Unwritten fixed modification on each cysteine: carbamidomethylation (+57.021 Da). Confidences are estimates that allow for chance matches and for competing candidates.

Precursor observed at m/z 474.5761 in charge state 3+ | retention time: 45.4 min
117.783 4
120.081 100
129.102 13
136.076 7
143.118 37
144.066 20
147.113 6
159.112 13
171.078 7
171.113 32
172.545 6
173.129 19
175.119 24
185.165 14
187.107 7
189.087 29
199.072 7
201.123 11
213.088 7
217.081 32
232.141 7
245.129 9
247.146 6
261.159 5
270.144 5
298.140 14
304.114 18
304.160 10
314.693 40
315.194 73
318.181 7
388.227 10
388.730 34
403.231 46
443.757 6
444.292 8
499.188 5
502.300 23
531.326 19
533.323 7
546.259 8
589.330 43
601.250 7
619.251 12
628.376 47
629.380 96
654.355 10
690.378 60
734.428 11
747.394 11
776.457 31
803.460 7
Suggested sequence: DTVSDTLTSVVER, 99%
Modifications: none
Backbone bonds with an ion: 8 of 12
Residues whose order the peaks leave open: D1-T2, V3-T6
Peak identities: 175.119 = y1; 189.087 = a2; 199.072 = b2-H2O; 217.081 = b2; 298.140 = b3-H2O; 304.114 = internal SDT; 304.160 = y2; 403.231 = y3; 443.757 = y8-H2O 2+; 502.300 = y4; 589.330 = y5; 601.250 = b6-H2O; 619.251 = b6; 690.378 = y6; 803.460 = y7

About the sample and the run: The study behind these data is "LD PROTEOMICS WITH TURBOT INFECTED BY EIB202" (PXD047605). Species: Scophthalmus maximus. Digestion: trypsin. MS/MS on Q Exactive HF, fragmentation by HCD.